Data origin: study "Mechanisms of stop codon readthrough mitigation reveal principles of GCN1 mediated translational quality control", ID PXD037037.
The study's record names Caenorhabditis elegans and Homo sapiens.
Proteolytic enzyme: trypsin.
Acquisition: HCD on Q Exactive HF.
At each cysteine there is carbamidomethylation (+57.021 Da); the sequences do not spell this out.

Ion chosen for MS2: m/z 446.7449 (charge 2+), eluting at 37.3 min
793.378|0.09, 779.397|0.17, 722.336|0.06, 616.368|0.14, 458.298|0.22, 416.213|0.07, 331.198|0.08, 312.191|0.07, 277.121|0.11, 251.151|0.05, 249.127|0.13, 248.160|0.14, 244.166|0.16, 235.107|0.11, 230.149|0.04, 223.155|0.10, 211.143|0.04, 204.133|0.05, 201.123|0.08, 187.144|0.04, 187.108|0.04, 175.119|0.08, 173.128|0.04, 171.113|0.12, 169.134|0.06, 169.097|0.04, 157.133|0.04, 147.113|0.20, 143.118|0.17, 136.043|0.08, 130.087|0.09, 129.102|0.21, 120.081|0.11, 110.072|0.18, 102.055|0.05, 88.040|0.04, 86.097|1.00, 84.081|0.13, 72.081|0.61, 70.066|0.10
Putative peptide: IM(diox)SAPLTK (confidence 0.90)
Modifications: dioxidation on M2
Formula: C38H69N9O13S
Monoisotopic mass: 891.4736 Da
Cleavages seen: 5 of 7
Observed mass: 891.475 Da
Ions assigned:
mz,ion
70.066,imm P
84.081,imm K-NH3
86.097,imm L/I
129.102,y1-H2O
130.087,y1-NH3
147.113,y1
169.097,internal AP
211.143,internal PL
230.149,y2-H2O
248.160,y2
249.127,a2
277.121,b2
312.191,internal PLT
458.298,y4
616.368,y6
779.397,y7